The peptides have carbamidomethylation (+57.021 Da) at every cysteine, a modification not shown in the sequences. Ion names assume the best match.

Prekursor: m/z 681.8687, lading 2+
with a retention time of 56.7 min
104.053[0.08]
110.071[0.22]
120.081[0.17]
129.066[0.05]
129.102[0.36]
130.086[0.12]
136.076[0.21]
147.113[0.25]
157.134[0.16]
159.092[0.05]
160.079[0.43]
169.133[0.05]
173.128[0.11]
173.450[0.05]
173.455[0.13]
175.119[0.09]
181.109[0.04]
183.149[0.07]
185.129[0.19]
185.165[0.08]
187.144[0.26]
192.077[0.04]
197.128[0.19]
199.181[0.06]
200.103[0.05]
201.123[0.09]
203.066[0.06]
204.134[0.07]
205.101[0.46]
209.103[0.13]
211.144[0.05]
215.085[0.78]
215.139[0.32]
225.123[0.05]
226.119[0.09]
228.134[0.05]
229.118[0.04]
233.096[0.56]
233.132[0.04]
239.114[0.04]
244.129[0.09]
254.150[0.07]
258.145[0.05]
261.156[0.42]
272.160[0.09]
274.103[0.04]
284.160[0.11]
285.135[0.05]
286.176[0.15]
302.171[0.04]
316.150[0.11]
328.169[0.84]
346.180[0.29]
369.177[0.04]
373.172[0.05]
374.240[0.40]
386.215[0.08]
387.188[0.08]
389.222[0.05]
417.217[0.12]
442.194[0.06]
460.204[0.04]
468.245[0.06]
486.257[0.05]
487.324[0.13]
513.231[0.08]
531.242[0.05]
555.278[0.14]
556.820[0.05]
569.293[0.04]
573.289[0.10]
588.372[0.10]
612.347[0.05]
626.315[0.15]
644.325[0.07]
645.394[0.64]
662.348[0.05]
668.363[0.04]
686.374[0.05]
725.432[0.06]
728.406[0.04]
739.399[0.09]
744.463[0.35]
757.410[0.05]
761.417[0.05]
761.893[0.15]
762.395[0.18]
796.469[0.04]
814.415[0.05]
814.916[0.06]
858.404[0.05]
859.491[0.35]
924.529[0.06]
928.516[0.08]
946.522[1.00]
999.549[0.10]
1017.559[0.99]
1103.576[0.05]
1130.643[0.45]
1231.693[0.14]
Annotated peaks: 104.05 M immonium, 129.10 y1-H2O, 130.09 y1-NH3, 147.11 y1, 157.13 int. LA-CO, 185.13 int. LA, 187.14 int. TL-CO, 197.13 int. TL-H2O, 203.07 int. SD, 205.10 a2, 215.09 b2-H2O, 215.14 int. TL, 228.13 int. IN, 233.10 b2, 244.13 y2-NH3, 254.15 int. LAS-H2O, 258.15 int. VGT, 261.16 y2, 272.16 int. LAS, 274.10 int. ASD, 286.18 int. TLA, 328.17 b3-H2O, 346.18 b3, 373.17 int. ASDV, 374.24 y3, 387.19 int. LASD, 389.22 a4, 417.22 b4, 487.32 y4, 556.82 y11-H2O++, 588.37 y5, 645.39 y6, 744.46 y7, 858.40 b9-H2O, 859.49 y8, 928.52 y9-H2O, 946.52 y9, 999.55 y10-H2O, 1017.56 y10, 1130.64 y11, 1231.69 y12
Call: MTLASDVGTIINK
Estimated confidence: high, 99%
Elemental formula: C58H103N15O20S
Precursor mass error: +0.3 ppm
Intensity explained: 69%
Backbone bonds with an ion: 12 of 12
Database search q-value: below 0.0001
Protein: Aldehyde oxidoreductase (SMUL_2101, A0AA86AMD8)
Residues: 789-801

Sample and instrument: Organisms in this study: Sulfurospirillum multivorans and Sulfurospirillum cavolei NBRC 109482. Sample conditions: material: cells; extract: crude extract, short SDS gel cleanup. Protein cleavage by trypsin. Acquisition: HCD on Orbitrap Fusion.